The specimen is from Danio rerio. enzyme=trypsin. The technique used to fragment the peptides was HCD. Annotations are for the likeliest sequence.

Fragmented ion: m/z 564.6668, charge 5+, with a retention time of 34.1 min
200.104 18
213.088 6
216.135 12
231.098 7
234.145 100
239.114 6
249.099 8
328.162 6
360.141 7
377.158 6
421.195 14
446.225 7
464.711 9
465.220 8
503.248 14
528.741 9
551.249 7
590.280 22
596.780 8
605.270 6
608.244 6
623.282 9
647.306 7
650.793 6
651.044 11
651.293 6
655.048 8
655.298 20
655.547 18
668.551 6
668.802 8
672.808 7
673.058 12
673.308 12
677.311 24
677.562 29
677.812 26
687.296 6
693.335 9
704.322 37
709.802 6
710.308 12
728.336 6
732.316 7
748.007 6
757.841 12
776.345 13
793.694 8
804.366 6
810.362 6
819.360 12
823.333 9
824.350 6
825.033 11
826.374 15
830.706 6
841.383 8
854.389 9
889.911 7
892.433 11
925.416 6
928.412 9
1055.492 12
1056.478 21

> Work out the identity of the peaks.
internal-AQ 200.10 | internal-PD 213.09 | y2-H2O 216.14 | internal-TE 231.10 | y2 234.15 | internal-HT 239.11 | internal-AQQ 328.16 | internal-TEE 360.14 | y8++ 421.20 | y4 446.23 | y9++ 464.71 | internal-AQQH 465.22 | y5 503.25 | y11++ 528.74 | y16+++ 551.25 | y6 590.28 | y7-NH3 687.30 | y7 704.32 | y20+++ 710.31 | y21+++ 748.01 | y15++ 757.84 | y22+++ 793.69 | y8-NH3 824.35 | y16++ 826.37 | y8 841.38 | y9 928.41 | y11 1056.48

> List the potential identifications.
  IAQQHLDQAYHTEEVGASHNSGPDSK [near certain, 99%]

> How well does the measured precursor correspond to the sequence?
Theory gives m/z 564.6654; the error is then +2.5 ppm.

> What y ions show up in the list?
y2, y4, y5, y6, y7, y8, y9, y11, y15, y16, y20, y21 and y22.